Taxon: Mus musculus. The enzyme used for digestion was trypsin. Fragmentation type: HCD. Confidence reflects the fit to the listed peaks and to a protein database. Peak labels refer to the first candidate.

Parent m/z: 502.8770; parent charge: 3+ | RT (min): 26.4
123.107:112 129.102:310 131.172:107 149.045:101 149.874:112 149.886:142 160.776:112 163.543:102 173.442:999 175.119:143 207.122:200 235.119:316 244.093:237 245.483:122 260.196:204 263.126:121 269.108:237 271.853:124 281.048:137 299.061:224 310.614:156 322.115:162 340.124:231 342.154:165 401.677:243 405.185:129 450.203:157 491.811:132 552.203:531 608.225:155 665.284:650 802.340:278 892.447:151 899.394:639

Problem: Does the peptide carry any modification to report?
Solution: Yes. Reportable: carbamidomethylation on C10 and carbamidomethylation on C11.

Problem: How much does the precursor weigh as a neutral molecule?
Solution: Taking the proton mass 1.00728 off the m/z and then multiplying by 3 gives 1505.609 Da.

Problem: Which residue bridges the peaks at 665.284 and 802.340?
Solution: gap=137.056; residue=histidine (H); residue mass=137.059

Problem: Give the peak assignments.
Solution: 175.119 = y1 +R, 552.203 = y4 +GC[+57.0215]C[+57.0215], 665.284 = y5 +I, 802.340 = y6 +H, 401.677 = y6^2, 899.394 = y7 +P, 450.203 = y7^2, 269.108 = b2 +MH, 608.225 = b5 +SDH, 322.115 = internal HSD-H2O, 340.124 = internal HSD

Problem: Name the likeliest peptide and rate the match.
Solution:
* MHSDHPHIGC[+57.0215]C[+57.0215]R | 99%